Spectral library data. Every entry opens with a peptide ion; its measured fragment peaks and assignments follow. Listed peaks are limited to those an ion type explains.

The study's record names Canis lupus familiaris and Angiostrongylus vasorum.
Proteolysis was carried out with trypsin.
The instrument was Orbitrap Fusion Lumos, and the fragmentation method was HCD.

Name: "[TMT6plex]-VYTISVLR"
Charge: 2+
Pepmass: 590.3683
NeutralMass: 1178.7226
mzs: [112.086,136.075,158.092,175.118,230.169,271.175,288.202,301.243,329.237,492.301,575.336,593.348,688.433,706.432,775.453,793.464,851.497,874.523,892.530,1005.613]
intensities: [5,5,5,62,100,12,7,14,15,11,6,22,9,18,23,36,39,20,9,6]
assignment: ["immonium R-NH3","immonium Y","y1-NH3+","y1+","whole tag","y2-NH3+","y2+","a1+","b1+","b2+","b3-H2O+","b3+","y6+","b4+","b5-H2O+","b5+","y7+","b6-H2O+","b6+","b7+"]
Confidence: firm

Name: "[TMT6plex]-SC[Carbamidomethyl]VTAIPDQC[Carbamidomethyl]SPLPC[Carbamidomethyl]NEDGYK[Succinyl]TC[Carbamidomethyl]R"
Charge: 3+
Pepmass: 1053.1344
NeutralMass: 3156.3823
mzs: [175.118,185.091,213.086,230.095,230.169,258.089,335.147,341.145,436.196,477.231,501.174,548.307,576.299,588.209,616.201,659.338,664.306,677.348,720.389,730.373,748.384,750.297,833.473,861.467,884.391,999.421,1073.545,1128.462,1242.500,1243.503,1499.586,1709.713]
intensities: [14,8,5,8,21,8,5,13,10,8,7,8,11,5,7,6,7,41,17,10,100,5,9,73,34,8,10,5,9,12,34,5]
assignment: ["y1+","int(SP)","int(PD)","int(PC[Carbamidomethyl]-CO)","whole tag","int(PC[Carbamidomethyl])","y2+","int(PDQ)","y3+","b2+","int(PDQC[Carbamidomethyl])","a3+","b3+","int(PDQC[Carbamidomethyl]S)","int(PC[Carbamidomethyl]NED)","b4-H2O+","y4+","b4+","a5+","b5-H2O+","b5+","y11++","a6+","b6+","y6+","y7+","b8+","y8+","y9+","y9+ 13C","y11+","y13+"]
Confidence: good

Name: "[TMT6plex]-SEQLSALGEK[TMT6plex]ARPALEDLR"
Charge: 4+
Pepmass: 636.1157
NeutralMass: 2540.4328
mzs: [158.092,169.096,175.118,230.169,271.176,288.202,403.227,446.243,466.619,574.303,577.005,590.013,619.025,687.387,713.744,742.418,752.085,774.417,783.942,789.777,792.454,813.444,845.454,919.519]
intensities: [4,2,18,17,3,83,4,4,4,14,9,3,5,4,6,4,100,4,5,4,4,10,7,6]
assignment: ["y1-NH3+","int(PA)","y1+","whole tag","y2-NH3+","y2+","y3+","b2+","y10+++","b3+","b12+++","y14+++","y15+++","b4+","b16+++","y18+++","b17+++","b5+","y12-NH3++","b18+++","y12++","y7+","b6+","y15-NH3++"]
Confidence: firm

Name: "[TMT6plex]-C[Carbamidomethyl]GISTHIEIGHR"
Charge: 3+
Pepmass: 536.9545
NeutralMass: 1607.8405
mzs: [110.071,158.092,167.092,175.118,195.087,223.154,230.169,251.149,295.150,312.176,352.172,369.198,390.200,431.237,434.220,437.213,443.225,447.221,465.256,482.282,499.767,532.310,560.305,564.288,593.314,594.298,611.324,619.342,629.326,647.336,649.340,707.382,720.389,724.408,730.373,748.384,857.449,861.467,885.443,962.514,1049.545,1219.650]
intensities: [74,6,4,38,7,11,7,4,7,5,8,18,9,12,16,4,28,28,7,46,5,15,39,11,15,6,100,7,24,52,4,8,33,93,58,96,5,18,13,5,11,4]
assignment: ["immonium H","y1-NH3+","int(GH-CO)","y1+","int(GH)","int(HI-CO)","whole tag","int(HI)","y2-NH3+","y2+","y3-NH3+","y3+","b1+","y7++","b6-H2O++","int(EIGH)","b6++","b2+","y4-NH3+","y4+","b7++","a3+","b3+","b8++","y5-H2O+","y5-NH3+","y5+","a4+","b4-H2O+","b4+","b10++","y6-NH3+","a5+","y6+","b5-H2O+","b5+","a6+","y7+","b6+","y8+","y9+","y11+"]
Confidence: firm

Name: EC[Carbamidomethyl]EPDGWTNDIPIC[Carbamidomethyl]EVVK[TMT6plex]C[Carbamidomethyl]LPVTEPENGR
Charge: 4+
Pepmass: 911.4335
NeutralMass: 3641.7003
mzs: [159.091,175.118,230.169,262.085,270.108,272.069,290.080,331.124,346.183,371.174,401.112,419.122,500.215,572.277,599.285,802.369,864.467,874.302,914.001,978.523,998.489,1058.543,1163.610,1164.109,1271.605]
intensities: [10,10,29,8,8,16,18,22,8,14,12,7,11,54,6,24,15,16,11,12,100,22,35,67,19]
assignment: ["immonium W","y1+","whole tag","a2+","int(PDG)","b2-H2O+","b2+","int(TND)","y3+","int(PIC[Carbamidomethyl])","b3-H2O+","b3+","int(PIC[Carbamidomethyl]E)","y5+","int(PIC[Carbamidomethyl]EV)","y7+","y13++","b7+","y14++","y15++","y9+","y16++","y18++","y18++ 13C","y11+"]
Confidence: firm

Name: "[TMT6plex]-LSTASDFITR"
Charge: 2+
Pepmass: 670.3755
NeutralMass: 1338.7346
mzs: [112.087,120.080,158.092,175.118,230.169,259.139,315.258,343.254,430.285,531.334,536.318,602.371,651.341,661.371,689.401,786.414,804.428,809.409,910.462,951.496,997.493,1064.579]
intensities: [8,11,15,47,85,21,14,14,5,10,64,7,6,9,8,8,100,5,10,44,44,11]
assignment: ["immonium R-NH3","immonium F","y1-NH3+","y1+","whole tag","y2-NH3+","a1+","b1+","b2+","b3+","y4+","b4+","y5+","parent-H2O++","b5+","b6-H2O+","b6+","y7+","y8+","b7+","y9+","b8+"]
Confidence: firm